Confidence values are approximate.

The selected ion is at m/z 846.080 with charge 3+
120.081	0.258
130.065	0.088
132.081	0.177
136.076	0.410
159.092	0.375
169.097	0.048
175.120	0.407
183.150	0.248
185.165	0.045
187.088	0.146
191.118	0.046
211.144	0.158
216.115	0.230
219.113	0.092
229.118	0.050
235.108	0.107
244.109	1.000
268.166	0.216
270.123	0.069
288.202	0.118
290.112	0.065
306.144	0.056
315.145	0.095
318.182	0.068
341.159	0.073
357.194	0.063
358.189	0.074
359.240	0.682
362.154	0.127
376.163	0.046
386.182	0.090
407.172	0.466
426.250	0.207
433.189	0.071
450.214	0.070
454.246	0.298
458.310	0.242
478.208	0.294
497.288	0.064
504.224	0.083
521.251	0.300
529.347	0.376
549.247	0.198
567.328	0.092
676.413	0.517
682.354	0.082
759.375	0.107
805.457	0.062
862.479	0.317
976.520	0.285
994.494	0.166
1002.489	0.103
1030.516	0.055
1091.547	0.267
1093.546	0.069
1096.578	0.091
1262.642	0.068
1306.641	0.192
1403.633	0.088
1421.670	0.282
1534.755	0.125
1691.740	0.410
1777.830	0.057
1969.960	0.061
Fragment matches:
175.120: y1
288.202: y2
359.240: y3
458.310: y4
529.347: y5
676.413: y6
805.457: y7
862.479: y8
976.520: y9
1091.547: y10
1306.641: y12
1421.670: y13
1534.755: y14
1777.830: y16
994.494: y18 2+
244.109: b2
407.172: b3
478.208: b4
549.247: b5
759.375: b7
1002.489: b9
1969.960: y18-H2O
216.115: a2
450.214: a4
521.251: a5
169.097: internal AP
183.150: internal PI-CO
191.118: internal FA-CO
211.144: internal PI
219.113: internal FA
229.118: internal ID
235.108: internal YA
268.166: internal PIG
306.144: internal YAA
318.182: internal FAV
357.194: internal IGW
454.246: internal PIGW
567.328: internal PIGWI
682.354: internal PIGWID
120.081: F immonium
136.076: Y immonium
159.092: W immonium
Candidate: GWYAAPIGWIDSQDNGEFAVAIR 0.99
Matched intensity: 81%
Bond coverage: 18 of 22
From protein: Isochorismate synthase MenF (menF, P23973)
Taxon: Bacillus subtilis
Precursor neutral mass: 2535.218 Da
Stretches of unproven order: G1-W2, P6-I7, G8-W9, S12-Q13

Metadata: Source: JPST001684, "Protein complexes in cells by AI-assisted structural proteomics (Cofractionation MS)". This sample is of Bacillus subtilis subsp. subtilis str. 168 origin. Sample details: strain: 168. Proteins were proteolysed with trypsin. Analysis was carried out on Q Exactive.